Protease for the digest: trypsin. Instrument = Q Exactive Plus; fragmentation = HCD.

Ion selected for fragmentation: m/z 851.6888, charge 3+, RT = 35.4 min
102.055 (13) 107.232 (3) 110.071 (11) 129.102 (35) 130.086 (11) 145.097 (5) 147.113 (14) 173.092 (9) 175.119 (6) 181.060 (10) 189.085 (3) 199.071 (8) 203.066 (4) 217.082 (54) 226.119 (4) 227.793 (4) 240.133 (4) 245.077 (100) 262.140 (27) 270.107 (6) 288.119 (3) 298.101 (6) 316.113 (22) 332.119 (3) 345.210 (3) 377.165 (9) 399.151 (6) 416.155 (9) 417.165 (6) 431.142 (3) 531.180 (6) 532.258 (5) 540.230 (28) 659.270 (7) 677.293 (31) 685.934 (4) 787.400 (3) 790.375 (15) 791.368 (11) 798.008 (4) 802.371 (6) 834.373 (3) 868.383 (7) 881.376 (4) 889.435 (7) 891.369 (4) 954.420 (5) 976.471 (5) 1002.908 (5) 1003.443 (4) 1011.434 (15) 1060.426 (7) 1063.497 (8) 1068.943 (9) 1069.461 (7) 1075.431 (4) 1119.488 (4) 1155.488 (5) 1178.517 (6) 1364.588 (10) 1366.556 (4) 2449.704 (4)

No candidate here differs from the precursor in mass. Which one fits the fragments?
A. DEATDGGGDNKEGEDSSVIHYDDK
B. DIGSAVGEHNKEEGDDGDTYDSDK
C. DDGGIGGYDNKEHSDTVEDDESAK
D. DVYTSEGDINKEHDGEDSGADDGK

Option A.

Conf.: 0.99
Matched peaks:
* 102.055 = immonium E
* 110.071 = immonium H
* 129.102 = y1-H2O
* 130.086 = y1-NH3
* 145.097 = int AT-CO
* 147.113 = y1
* 173.092 = int AT
* 189.085 = y3^2
* 203.066 = int DS
* 217.082 = a2
* 245.077 = b2
* 262.140 = y2
* 288.119 = a3
* 298.101 = b3-H2O
* 316.113 = b3
* 377.165 = y3
* 399.151 = b4-H2O
* 416.155 = int HYD
* 417.165 = b4
* 431.142 = int EGED
* 531.180 = int HYDD
* 532.258 = y9^2
* 540.230 = y4
* 659.270 = y5-H2O
* 677.293 = y5
* 790.375 = y6
* 802.371 = y14-H2O^2
* 868.383 = y15^2
* 889.435 = y7
* 954.420 = y17^2
* 976.471 = y8
* 1002.908 = y19-NH3^2
* 1011.434 = y19^2
* 1060.426 = b11
* 1063.497 = y9
* 1068.943 = y20^2
* 1119.488 = y21^2
* 1178.517 = y10
* 1364.588 = y12